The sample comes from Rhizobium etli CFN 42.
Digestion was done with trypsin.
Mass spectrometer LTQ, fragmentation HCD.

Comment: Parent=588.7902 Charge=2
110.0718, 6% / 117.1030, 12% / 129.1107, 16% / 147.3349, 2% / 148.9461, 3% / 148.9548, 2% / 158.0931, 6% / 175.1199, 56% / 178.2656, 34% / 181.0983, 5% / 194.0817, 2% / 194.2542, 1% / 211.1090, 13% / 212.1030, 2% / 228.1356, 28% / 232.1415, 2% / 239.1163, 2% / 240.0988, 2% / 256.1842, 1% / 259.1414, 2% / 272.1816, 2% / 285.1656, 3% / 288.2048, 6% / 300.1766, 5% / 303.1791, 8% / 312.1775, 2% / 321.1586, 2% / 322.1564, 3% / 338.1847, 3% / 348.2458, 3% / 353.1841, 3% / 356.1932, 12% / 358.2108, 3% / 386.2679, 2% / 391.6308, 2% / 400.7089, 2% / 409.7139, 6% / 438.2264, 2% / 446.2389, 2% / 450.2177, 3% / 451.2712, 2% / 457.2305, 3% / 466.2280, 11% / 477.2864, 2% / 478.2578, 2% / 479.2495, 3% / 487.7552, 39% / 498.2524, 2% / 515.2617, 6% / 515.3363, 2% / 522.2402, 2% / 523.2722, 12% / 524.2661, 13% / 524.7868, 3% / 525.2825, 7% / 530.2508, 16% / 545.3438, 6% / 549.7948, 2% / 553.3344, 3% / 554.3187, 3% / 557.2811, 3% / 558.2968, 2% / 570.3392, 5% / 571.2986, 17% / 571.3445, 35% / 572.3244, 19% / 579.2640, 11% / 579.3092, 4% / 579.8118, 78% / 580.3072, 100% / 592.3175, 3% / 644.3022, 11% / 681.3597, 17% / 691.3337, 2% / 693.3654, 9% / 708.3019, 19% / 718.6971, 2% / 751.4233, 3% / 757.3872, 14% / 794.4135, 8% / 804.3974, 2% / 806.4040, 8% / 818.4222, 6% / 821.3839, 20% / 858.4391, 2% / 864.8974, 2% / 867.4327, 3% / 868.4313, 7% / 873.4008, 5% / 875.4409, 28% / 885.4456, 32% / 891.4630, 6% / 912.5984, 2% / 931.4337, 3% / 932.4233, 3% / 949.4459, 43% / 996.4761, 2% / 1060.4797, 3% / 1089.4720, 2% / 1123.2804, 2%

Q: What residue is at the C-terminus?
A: Arginine, i.e. R.

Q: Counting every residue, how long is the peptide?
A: 9 residues.

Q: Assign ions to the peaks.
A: y1 +R at 175.12, y2 +M(ox) at 322.16, y3 +Q at 450.22, y4 +E at 579.26, y5 +E at 708.30, y6 +L at 821.38, y7 +Q at 949.45, b2 +VQ at 228.14, b3 +Q at 356.19, y1-NH3 at 158.09, y4-CH4SO at 515.26, y5-CH4SO at 644.30, y6-CH4SO at 757.39, y7-CH4SO at 885.45, y7-H2O at 931.43, y7-NH3 at 932.42, y8-NH3 at 1060.48, y8-H2O++ at 530.25, b2-NH3 at 211.11, b3-H2O at 338.18, b4-H2O at 451.27, b5-H2O at 580.31

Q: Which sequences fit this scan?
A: VQQLEEQM(ox)R
Est. probability: 99%
Competing matches: none

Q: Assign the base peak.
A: m/z 580.3072, ion b5-H2O, the first 5 residues (VQQLE), charge 1+ after loss of water.

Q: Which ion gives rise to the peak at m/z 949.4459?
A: m/z 949.4459 is identified as y7, representing the last 7 residues (QLEEQMR), charge 1+.